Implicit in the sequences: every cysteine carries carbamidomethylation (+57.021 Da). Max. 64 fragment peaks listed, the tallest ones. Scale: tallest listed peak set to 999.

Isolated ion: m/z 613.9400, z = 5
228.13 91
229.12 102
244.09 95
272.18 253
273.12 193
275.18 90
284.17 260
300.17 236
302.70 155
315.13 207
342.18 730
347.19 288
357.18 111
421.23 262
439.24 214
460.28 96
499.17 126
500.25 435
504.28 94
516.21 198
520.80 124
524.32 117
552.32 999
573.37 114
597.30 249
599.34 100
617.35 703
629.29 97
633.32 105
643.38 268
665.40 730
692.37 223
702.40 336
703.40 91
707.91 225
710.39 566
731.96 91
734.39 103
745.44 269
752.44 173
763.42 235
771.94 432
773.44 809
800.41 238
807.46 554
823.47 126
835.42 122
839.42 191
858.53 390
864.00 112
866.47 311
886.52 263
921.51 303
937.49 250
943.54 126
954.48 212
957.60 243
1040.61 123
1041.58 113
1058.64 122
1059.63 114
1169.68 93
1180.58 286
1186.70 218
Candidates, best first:
#1 ASPPFPLISNAQDLAQEVQTVLKPVHHK at M+1, very likely
PTMs: none | Intensity explained: 61% | Bond coverage: 18 of 27 | Species: Homo sapiens | Measured neutral mass: 3064.664 Da (M+1 peak)
Peak assignments: 552.32 internal PPFPL, 342.18 internal PPF, 665.40 internal PPFPLI, 617.35 y5, 710.39 b7, 807.46 y14++, 500.25 b5, 771.94 y13++, 858.53 y7, 921.51 y16++, 745.44 y6, 643.38 y11++, 421.23 y3, 284.17 y2, 597.30 b6, 957.60 y8, 763.42 y13-NH3++, 707.91 y12++, 692.37 b7-H2O, 1186.70 y10, 439.24 internal PPFP, 315.13 internal AQD, 273.12 internal SNA, 823.47 b8, 1058.64 y9, 864.00 y15++, 357.18 internal QDL, 229.12 internal DL, 244.09 internal QD, 1169.68 y10-NH3, 228.13 a3

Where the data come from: The sample derives from Homo sapiens. Sample conditions: strain: OVISE; material: cultured cells; genotype: ARID1A mutant with tet-inducible wild-type ARID1A; treatment: doxycycline (ARID1A induction); dose: 1 µg/ml; time: 96 h; medium: RPMI 1640 with 10% fetal calf serum. Digested with trypsin. The experiment used HCD for fragmentation.